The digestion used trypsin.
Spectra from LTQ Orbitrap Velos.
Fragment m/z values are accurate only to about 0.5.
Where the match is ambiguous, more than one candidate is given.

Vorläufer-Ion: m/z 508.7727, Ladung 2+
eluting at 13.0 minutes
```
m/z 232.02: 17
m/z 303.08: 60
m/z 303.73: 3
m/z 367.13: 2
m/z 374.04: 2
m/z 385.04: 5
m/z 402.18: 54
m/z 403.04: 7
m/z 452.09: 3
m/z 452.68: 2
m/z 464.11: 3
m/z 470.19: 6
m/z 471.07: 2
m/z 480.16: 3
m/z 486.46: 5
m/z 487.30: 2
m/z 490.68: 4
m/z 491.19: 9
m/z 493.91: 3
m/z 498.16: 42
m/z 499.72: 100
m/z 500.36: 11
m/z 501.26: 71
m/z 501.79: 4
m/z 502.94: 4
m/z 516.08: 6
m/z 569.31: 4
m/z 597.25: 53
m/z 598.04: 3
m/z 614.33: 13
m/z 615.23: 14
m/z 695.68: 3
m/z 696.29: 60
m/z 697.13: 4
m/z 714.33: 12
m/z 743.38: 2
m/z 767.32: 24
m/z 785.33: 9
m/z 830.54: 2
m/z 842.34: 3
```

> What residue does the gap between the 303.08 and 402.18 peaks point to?
The step is 99.10; valine (V) has residue mass 99.07 and matches it.

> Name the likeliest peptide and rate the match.
EGSEIVVAGR [99%]

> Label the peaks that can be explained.
232.02 [y2] | 303.08 [y3] | 402.18 [y4] | 501.26 [y5] | 614.33 [y6] | 743.38 [y7] | 403.04 [b4] | 516.08 [b5] | 615.23 [b6] | 714.33 [b7] | 785.33 [b8] | 842.34 [b9] | 385.04 [b4-H2O] | 498.16 [b5-H2O] | 597.25 [b6-H2O] | 696.29 [b7-H2O] | 767.32 [b8-H2O] | 499.72 [precursor-H2O++] | 697.13 [b7-H2O iso1]

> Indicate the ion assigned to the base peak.
That peak, m/z 499.72, is precursor-H2O++: the whole peptide after loss of water.

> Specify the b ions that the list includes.
b4, b5, b6, b7, b8 and b9.